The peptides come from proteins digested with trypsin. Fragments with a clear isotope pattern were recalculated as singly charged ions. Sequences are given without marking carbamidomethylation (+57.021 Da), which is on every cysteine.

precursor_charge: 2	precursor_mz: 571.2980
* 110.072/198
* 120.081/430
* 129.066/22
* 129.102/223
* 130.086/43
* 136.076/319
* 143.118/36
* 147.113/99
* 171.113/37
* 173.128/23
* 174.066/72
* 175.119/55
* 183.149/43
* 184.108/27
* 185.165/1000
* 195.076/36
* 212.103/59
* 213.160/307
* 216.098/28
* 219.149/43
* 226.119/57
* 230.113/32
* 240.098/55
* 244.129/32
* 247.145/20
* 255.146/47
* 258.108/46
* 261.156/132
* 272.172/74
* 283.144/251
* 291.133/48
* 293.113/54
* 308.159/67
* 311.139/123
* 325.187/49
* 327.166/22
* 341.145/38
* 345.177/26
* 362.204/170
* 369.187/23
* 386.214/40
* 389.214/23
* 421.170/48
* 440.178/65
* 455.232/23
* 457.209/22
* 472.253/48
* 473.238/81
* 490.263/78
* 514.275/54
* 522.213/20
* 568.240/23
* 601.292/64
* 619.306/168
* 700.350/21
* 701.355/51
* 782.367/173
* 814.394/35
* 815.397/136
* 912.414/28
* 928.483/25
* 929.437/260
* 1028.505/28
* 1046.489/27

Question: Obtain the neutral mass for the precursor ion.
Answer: Neutral mass = 2 × (m/z − 1.00728) = 1140.581 Da.

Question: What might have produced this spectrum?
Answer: LVFYEQTNK (prob. 0.99)

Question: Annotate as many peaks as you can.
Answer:
- imm(F), 120.081
- y(1)-H2O+, 129.102
- y(1)-NH3+, 130.086
- imm(Y), 136.076
- y(1)+, 147.113
- a(2)+, 185.165
- internal QT-H2O, 212.103
- b(2)+, 213.160
- internal TN, 216.098
- internal VF-CO, 219.149
- internal QT, 230.113
- internal EQ-H2O, 240.098
- y(2)-NH3+, 244.129
- internal VF, 247.145
- internal EQ, 258.108
- y(2)+, 261.156
- internal FY-CO, 283.144
- internal YE, 293.113
- internal FY, 311.139
- y(3)-NH3+, 345.177
- y(3)+, 362.204
- internal YEQ, 421.170
- y(4)-H2O+, 472.253
- y(4)-NH3+, 473.238
- y(4)+, 490.263
- internal FYEQ, 568.240
- y(5)-H2O+, 601.292
- y(5)+, 619.306
- y(6)+, 782.367
- y(7)-NH3+, 912.414
- y(7)+, 929.437
- y(8)+, 1028.505

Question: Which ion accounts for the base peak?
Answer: At m/z 185.165: a(2)+, corresponding to the first 2 residues (LV), charge 1+, minus CO.

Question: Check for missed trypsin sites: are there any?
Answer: Zero missed sites.

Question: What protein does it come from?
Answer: Elongator complex protein 1 (SFRICE_005014, A0A2H1VLT3, Spodoptera frugiperda), residues 937 to 945; number of other genes with the same peptide: 1.